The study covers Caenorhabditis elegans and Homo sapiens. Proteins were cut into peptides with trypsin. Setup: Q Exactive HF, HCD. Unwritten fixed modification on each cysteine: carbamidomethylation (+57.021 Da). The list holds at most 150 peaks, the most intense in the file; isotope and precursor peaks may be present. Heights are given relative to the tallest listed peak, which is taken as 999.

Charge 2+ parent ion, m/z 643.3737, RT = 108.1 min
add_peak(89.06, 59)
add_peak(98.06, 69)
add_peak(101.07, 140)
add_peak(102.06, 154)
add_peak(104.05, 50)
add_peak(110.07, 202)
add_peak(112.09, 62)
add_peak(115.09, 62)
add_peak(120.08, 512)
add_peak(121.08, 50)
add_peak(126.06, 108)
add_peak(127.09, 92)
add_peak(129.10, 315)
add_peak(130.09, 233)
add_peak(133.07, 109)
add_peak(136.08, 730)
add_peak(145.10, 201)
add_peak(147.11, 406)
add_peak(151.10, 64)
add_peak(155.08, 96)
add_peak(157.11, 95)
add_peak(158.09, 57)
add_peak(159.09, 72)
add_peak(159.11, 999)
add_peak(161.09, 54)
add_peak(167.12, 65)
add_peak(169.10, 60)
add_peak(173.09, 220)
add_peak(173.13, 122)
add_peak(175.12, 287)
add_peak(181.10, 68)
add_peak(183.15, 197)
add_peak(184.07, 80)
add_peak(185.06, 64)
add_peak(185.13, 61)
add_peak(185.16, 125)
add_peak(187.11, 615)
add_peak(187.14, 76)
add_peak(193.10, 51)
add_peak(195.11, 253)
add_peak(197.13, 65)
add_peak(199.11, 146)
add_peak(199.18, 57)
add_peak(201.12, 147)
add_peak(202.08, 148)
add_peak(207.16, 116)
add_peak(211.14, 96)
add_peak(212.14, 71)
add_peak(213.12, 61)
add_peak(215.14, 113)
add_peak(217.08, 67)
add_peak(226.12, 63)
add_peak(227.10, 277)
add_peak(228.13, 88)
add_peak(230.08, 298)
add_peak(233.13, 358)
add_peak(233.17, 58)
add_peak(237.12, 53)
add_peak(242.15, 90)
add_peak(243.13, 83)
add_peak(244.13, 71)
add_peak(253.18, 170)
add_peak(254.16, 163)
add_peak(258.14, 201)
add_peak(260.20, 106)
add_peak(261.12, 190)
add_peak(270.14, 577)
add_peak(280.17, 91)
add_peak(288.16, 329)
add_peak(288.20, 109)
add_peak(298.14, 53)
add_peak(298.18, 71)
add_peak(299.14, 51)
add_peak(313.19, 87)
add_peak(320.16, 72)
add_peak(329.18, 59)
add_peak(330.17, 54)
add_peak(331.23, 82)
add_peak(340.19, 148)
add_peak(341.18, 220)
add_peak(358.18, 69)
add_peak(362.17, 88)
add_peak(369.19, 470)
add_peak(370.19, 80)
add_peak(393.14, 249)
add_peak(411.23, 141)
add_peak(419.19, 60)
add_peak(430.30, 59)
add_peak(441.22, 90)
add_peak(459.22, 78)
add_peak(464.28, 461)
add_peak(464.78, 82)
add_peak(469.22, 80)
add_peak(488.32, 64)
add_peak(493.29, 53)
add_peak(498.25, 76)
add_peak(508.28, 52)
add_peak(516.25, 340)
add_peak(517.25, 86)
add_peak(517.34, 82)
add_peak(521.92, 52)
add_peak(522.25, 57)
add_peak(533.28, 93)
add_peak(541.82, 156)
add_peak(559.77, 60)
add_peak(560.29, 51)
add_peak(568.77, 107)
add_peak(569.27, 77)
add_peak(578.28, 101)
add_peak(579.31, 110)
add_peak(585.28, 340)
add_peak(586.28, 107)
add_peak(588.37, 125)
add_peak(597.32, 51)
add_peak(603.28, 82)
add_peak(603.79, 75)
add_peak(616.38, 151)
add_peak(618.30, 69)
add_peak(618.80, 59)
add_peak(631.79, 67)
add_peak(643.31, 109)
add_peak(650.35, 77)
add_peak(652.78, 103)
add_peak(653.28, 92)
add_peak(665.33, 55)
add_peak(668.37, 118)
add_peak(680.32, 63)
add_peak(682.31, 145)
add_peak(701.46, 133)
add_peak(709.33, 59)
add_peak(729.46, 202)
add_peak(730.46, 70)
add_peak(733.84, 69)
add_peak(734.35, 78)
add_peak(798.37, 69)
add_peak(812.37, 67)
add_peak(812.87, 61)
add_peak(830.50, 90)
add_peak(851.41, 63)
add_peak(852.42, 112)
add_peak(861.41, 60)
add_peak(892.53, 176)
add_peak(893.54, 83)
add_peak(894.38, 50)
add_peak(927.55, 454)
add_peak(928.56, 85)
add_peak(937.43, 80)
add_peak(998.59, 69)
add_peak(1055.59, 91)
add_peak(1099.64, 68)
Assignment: SVTAPELASVAIK (near certain)
PTMs: none
Theoretical neutral mass: 1284.7289 Da
Precursor mass error: +3.1 ppm
Matched intensity: 32%
Backbone bonds with an ion: 11 of 12
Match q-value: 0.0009
Source protein: Acetyl-CoA acetyltransferase homolog, mitochondrial (kat-1, Q22100)
Residues: 43-55
Species: Caenorhabditis elegans
Cleavage: one end was not made by the enzyme
Stretches of unproven order: S1-V2
Matched peaks: 102.06 [Imm-E], 129.10 [y1-18], 130.09 [y1-17], 147.11 [y1], 159.11 [a2], 169.10 [b2-18], 187.11 [b2], 258.14 [internal-ASV], 260.20 [y2], 270.14 [b3-18], 288.16 [b3], 298.14 [internal-APE], 329.18 [internal-ASVA], 331.23 [y3], 340.19 [internal-PEL], 341.18 [b4-18], 411.23 [internal-APEL], 430.30 [y4], 464.28 [y9^2], 464.78 [y9^2 isotope], 517.34 [y5], 588.37 [y6], 597.32 [internal-PELASV], 701.46 [y7], 830.50 [y8], 927.55 [y9], 928.56 [y9 isotope], 998.59 [y10], 1099.64 [y11]